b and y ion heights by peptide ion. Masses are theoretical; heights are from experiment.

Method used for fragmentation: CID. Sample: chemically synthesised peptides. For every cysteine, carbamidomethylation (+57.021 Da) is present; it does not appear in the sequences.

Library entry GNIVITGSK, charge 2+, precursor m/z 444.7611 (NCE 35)
147.113 = 1% <y(1)>
172.072 = 24% <b(2)>
234.145 = 2% <y(2)>
285.156 = 39% <b(3)>
291.166 = 9% <y(3)>
359.229 = 6% <y(7)^2+>
384.224 = 25% <b(4)>
392.214 = 18% <y(4)>
416.250 = 2% <y(8)^2+>
497.308 = 12% <b(5)>
505.298 = 61% <y(5)>
598.356 = 7% <b(6)>
604.366 = 100% <y(6)>
717.451 = 25% <y(7)>
742.409 = 3% <b(8)>

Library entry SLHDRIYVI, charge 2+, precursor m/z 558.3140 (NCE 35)
201.123 = 2% <b(2)>
231.170 = 5% <y(2)>
332.213 = 2% <y(5)^2+>
338.182 = 2% <b(3)>
361.701 = 3% <b(6)^2+>
394.234 = 1% <y(3)>
443.233 = 22% <b(7)^2+>
458.256 = 36% <y(7)^2+>
492.767 = 100% <b(8)^2+>
507.318 = 2% <y(4)>
514.798 = 3% <y(8)^2+>
609.310 = 2% <b(5)>
663.419 = 2% <y(5)>
722.394 = 6% <b(6)>
778.446 = 6% <y(6)>
885.458 = 13% <b(7)>
915.505 = 3% <y(7)>
984.526 = 7% <b(8)>

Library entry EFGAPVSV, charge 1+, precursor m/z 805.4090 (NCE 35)
401.239 = 100% <y(4)>
405.177 = 3% <b(4)>
472.277 = 6% <y(5)>
502.230 = 3% <b(5)>
529.298 = 7% <y(6)>
601.298 = 36% <b(6)>
688.330 = 21% <b(7)>

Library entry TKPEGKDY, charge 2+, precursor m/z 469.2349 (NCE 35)
230.150 = 26% <b(2)>
297.108 = 1% <y(2)>
354.664 = 5% <y(6)^2+>
378.698 = 5% <b(7)^2+>
418.711 = 2% <y(7)^2+>
482.225 = 3% <y(4)>
641.362 = 2% <b(6)>
708.320 = 100% <y(6)>
756.389 = 1% <b(7)>

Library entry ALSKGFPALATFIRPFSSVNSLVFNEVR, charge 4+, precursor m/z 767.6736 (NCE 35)
274.187 = 10% <y(2)>
382.208 = 2% <y(6)^2+>
400.255 = 1% <b(4)>
403.230 = 4% <y(3)>
438.751 = 3% <y(7)^2+>
443.263 = 4% <b(9)^2+>
478.782 = 6% <b(10)^2+>
482.267 = 3% <y(8)^2+>
517.273 = 25% <y(4)>
529.306 = 6% <b(11)^2+>
539.288 = 5% <y(9)^2+>
573.331 = 1% <b(16)^3+>
584.313 = 2% <y(15)^3+>
588.822 = 5% <y(10)^2+>
602.840 = 10% <b(12)^2+>
604.345 = 3% <b(6)>
631.352 = 1% <b(18)^3+>
632.338 = 7% <y(11)^2+>
659.382 = 17% <b(13)^2+>
664.341 = 100% <y(5)>
671.030 = 1% <y(17)^3+>
675.854 = 2% <y(12)^2+>
701.398 = 6% <b(7)>
702.390 = 8% <b(20)^3+>
704.713 = 2% <y(18)^3+>
728.392 = 3% <y(19)^3+>
731.400 = 69% <b(21)^3+>
737.432 = 69% <b(14)^2+>
749.388 = 8% <y(13)^2+>
763.410 = 13% <y(6)>
772.435 = 3% <b(8)>
789.766 = 3% <y(21)^3+>
797.915 = 5% <y(14)^2+>
802.118 = 59% <b(23)^3+>
851.141 = 15% <b(24)^3+>
859.493 = 20% <b(16)^2+>
871.139 = 3% <y(23)^3+>
875.965 = 5% <y(15)^2+>
876.494 = 15% <y(7)>
885.519 = 7% <b(9)>
889.155 = 3% <b(25)^3+>
890.146 = 4% <y(24)^3+>
903.009 = 14% <b(17)^2+>
932.507 = 45% <y(16)^2+>
932.845 = 16% <y(25)^3+>
946.525 = 24% <b(18)^2+>
956.556 = 6% <b(10)>
961.855 = 4% <y(26)^3+>
963.526 = 10% <y(8)>
965.192 = 38% <b(27)^3+>
996.059 = 49% <b(19)^2+>
999.550 = 1% <y(27)^3+>
1006.042 = 2% <y(17)^2+>
1053.081 = 22% <b(20)^2+>
1056.565 = 4% <y(18)^2+>
1057.604 = 4% <b(11)>
1077.569 = 11% <y(9)>
1096.597 = 21% <b(21)^2+>
1153.139 = 16% <b(22)^2+>
1202.673 = 7% <b(23)^2+>
1204.672 = 2% <b(12)>
1276.207 = 2% <b(24)^2+>

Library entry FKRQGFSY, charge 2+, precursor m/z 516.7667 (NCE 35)
182.081 = 21% <y(1)>
269.113 = 49% <y(2)>
276.171 = 5% <b(2)>
382.714 = 77% <b(6)^2+>
426.230 = 100% <b(7)^2+>
432.272 = 11% <b(3)>
443.233 = 22% <y(7)^2+>
473.203 = 4% <y(4)>
560.330 = 6% <b(4)>
601.262 = 5% <y(5)>
617.352 = 12% <b(5)>
757.363 = 42% <y(6)>
764.420 = 59% <b(6)>
851.452 = 5% <b(7)>
885.458 = 2% <y(7)>

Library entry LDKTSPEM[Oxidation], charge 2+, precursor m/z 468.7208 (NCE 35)
166.053 = 40% <y(1)>
229.118 = 22% <b(2)>
229.634 = 3% <b(4)^2+>
295.096 = 5% <y(2)>
321.676 = 1% <b(6)^2+>
357.213 = 13% <b(3)>
386.198 = 8% <b(7)^2+>
392.149 = 100% <y(3)>
412.179 = 4% <y(7)^2+>
458.261 = 18% <b(4)>
479.181 = 21% <y(4)>
545.293 = 73% <b(5)>
580.228 = 17% <y(5)>
642.346 = 8% <b(6)>
708.323 = 57% <y(6)>
771.388 = 70% <b(7)>
823.350 = 19% <y(7)>

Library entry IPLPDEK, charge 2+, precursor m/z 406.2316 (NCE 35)
147.113 = 1% <y(1)>
211.144 = 10% <b(2)>
276.155 = 47% <y(2)>
301.163 = 6% <y(5)^2+>
324.228 = 8% <b(3)>
349.690 = 100% <y(6)^2+>
391.182 = 2% <y(3)>
488.235 = 16% <y(4)>
536.308 = 62% <b(5)>
601.319 = 19% <y(5)>
665.350 = 2% <b(6)>
698.372 = 28% <y(6)>

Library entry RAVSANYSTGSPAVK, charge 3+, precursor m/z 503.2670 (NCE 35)
381.698 = 75% <b(7)^2+>
425.214 = 75% <b(8)^2+>
475.738 = 50% <b(9)^2+>
485.283 = 75% <b(5)>
558.325 = 100% <y(6)>
599.326 = 50% <b(6)>
659.372 = 75% <y(7)>
681.344 = 50% <b(14)^2+>
746.404 = 50% <y(8)>
762.389 = 25% <b(7)>